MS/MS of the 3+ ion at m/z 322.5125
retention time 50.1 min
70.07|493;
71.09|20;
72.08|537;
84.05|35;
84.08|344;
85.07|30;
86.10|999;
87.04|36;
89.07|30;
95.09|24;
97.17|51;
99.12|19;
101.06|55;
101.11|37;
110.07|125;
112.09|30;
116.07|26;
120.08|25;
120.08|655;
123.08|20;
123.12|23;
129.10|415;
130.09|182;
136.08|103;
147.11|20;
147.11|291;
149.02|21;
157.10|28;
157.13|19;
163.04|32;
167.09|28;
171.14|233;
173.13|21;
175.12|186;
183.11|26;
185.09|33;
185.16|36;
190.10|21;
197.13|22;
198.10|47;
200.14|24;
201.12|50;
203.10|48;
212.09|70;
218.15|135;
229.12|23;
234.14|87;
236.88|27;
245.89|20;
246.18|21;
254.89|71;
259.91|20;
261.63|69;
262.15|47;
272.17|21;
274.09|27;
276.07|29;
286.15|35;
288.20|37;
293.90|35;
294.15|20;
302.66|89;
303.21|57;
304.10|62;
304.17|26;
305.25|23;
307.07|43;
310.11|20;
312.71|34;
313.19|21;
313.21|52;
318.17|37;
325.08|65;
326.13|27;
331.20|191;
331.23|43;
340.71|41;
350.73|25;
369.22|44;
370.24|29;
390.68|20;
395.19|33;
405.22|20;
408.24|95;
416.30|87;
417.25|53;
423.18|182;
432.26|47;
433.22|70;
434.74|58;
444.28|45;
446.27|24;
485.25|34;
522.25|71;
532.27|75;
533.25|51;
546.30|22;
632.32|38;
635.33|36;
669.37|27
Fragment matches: 86.10 is immonium L/I | 72.08 is immonium V | 70.07 is immonium P | 129.10 is y1-H2O | 84.08 is immonium K-NH3 | 147.11 is y1 | 331.20 is y3 | 423.18 is b4 | 130.09 is y1-NH3 | 110.07 is immonium H | 234.14 is y2 | 522.25 is b5 | 212.09 is b4++ | 261.63 is b5++ | 434.74 is y8++ | 444.28 is y4 | 369.22 is y7++ | 340.71 is y6++ | 101.11 is immonium K | 318.17 is b6++ | 635.33 is b6 | 395.19 is a4 | 185.09 is internal-PS | 157.10 is y3-H2O++ | 326.13 is internal-MGH | 313.19 is y3-H2O
Proposed peptides:
1. PMGHVLPSK - 0.99
Monoisotopic mass: 964.5164 Da | Share of listed intensity explained: 54% | Bond coverage: 8 of 8 | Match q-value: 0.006 | From protein: Filamin-A (cher, Q9VEN1) | Position in protein: 879-887 | Observed mass: 964.516 Da | Order not fixed by the main ion series: none

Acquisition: The sample was prepared from Drosophila melanogaster. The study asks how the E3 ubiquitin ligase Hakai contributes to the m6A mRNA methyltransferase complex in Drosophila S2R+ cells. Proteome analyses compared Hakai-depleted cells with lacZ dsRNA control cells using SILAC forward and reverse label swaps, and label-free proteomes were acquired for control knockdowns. Digested with trypsin. Acquisition: HCD on Q Exactive Plus.